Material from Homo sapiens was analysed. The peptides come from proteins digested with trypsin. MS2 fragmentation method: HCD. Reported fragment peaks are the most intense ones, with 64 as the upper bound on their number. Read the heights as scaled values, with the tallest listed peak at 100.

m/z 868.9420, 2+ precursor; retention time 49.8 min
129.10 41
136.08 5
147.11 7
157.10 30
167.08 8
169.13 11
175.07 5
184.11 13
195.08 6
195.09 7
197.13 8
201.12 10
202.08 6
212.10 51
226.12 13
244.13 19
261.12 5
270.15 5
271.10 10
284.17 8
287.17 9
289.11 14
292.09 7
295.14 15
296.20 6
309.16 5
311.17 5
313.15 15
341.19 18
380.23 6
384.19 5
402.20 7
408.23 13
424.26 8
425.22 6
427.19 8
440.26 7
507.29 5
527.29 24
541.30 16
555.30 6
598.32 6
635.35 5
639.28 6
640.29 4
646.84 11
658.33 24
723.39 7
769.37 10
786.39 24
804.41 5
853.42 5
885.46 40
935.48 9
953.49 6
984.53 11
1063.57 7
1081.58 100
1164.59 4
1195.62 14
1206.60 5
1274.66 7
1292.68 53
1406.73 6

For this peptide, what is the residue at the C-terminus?
K (lysine).

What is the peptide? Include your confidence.
[+43.0058]-ISSNPNPVVQMSVGHK
Confidence in the match: 0.99

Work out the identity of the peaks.
mz,ion
147.11,y_1
284.17,y_2
341.19,y_3
440.26,y_4
527.29,y_5
658.33,y_6
786.39,y_7
885.46,y_8
984.53,y_9
1081.58,y_10
541.30,y_10^2+
1195.62,y_11
598.32,y_11^2+
1292.68,y_12
646.84,y_12^2+
1406.73,y_13
157.10,b_1
244.13,b_2
769.37,y_7-17
1063.57,y_10-18
1274.66,y_12-18
226.12,b_2-18
313.15,b_3-18
427.19,b_4-18
639.28,b_6-17
129.10,a_1
169.13,internal PV-28
175.07,internal SS
184.11,internal NP-28
195.09,internal GH
197.13,internal PV
202.08,internal SN
212.10,internal NP
271.10,internal SSN-18
289.11,internal SSN
296.20,internal PVV
309.16,internal PNP
311.17,internal NPV
408.23,internal PNPV
424.26,internal PVVQ
507.29,internal PNPVV
555.30,internal PVVQM
635.35,internal PNPVVQ

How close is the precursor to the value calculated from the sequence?
From the calculated m/z, 868.9411, an error of +1.1 ppm follows.